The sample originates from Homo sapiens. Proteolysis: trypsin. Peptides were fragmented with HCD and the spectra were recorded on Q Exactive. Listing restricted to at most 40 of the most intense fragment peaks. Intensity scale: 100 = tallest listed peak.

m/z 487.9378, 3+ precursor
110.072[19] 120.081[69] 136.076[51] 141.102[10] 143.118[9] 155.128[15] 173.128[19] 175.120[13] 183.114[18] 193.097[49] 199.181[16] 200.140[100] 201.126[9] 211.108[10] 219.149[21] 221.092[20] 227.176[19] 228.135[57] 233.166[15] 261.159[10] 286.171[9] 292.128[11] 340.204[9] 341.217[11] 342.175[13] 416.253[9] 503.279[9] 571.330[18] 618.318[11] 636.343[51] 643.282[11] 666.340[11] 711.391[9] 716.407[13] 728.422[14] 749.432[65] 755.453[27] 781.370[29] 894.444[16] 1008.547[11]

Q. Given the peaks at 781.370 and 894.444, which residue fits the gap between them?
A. Subtraction gives 113.074, which matches the residue mass of leucine or isoleucine (L/I) (113.084).

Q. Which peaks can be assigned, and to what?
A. y1 +K(+8) (155.128) | y4 +HNP (503.279) | y5 +D (618.318) | y6 +Y (781.370) | y7 +I (894.444) | b2 +IN (228.135) | b3 +L (341.217) | y11-NH3++ (666.340) | b2-NH3 (211.108) | a2 (200.140) | internal-NLN (342.175) | imm H (110.072) | imm Y (136.076)

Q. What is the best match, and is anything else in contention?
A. INLNLIYDHNPK(+8) (confident, 99%)

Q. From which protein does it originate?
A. Elongator complex protein 1 (ELP1, O95163), residues 750 to 761.